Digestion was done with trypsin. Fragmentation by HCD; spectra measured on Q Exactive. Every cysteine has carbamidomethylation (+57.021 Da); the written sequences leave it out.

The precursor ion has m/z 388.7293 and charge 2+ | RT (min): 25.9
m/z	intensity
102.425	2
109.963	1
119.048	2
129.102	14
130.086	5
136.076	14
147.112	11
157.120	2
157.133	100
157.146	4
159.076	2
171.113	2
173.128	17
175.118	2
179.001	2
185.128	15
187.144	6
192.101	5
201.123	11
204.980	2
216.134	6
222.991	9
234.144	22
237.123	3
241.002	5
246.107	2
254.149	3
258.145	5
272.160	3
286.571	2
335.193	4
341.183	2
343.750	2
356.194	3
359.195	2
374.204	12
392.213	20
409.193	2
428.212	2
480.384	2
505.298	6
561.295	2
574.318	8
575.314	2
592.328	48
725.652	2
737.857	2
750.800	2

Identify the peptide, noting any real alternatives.
AISLGTSK
Confidence: 99%
Alternative assignments: none

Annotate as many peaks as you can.
129.102 (y1-H2O), 130.086 (y1-NH3), 147.112 (y1), 157.133 (a2), 159.076 (int. GT), 171.113 (int. LG), 173.128 (int. IS-CO), 185.128 (b2), 201.123 (int. IS), 216.134 (y2-H2O), 234.144 (y2), 246.107 (int. GTS), 254.149 (b3-H2O), 258.145 (int. SLG), 272.160 (b3), 335.193 (y3), 374.204 (y4-H2O), 392.213 (y4), 505.298 (y5), 574.318 (y6-H2O), 592.328 (y6)

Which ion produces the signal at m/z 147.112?
The peak at m/z 147.112 is assigned to y1, which represents the last residue (K), charge 1+.

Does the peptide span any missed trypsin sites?
There are none.